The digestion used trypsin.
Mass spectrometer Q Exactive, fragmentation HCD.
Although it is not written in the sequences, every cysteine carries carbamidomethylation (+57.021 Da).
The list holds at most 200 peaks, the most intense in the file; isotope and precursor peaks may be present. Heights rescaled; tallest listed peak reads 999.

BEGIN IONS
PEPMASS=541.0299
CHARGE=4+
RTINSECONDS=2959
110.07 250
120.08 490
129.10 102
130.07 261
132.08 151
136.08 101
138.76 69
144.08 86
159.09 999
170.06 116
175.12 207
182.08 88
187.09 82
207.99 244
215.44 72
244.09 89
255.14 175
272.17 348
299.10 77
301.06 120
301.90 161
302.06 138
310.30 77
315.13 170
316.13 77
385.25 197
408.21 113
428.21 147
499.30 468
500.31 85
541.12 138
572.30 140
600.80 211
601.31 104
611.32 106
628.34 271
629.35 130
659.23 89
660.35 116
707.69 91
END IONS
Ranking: {"ADVHAIAHLTGGGFWENIPR": "90%"}
Calculated mass: 2160.0865 Da; Share of listed intensity explained: 57%; Bonds covered: 7 of 19; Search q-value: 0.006
Ions assigned: 175.12 y1, 272.17 y2, 385.25 y3, 499.30 y4, 628.34 y5, 408.21 b8^2, 572.30 b12^2, 255.14 y2-NH3, 611.32 y5-NH3, 660.35 b7-H2O, 244.09 internal-EN, 110.07 Imm-H, 120.08 Imm-F, 159.09 Imm-W, 629.35 y5 M+1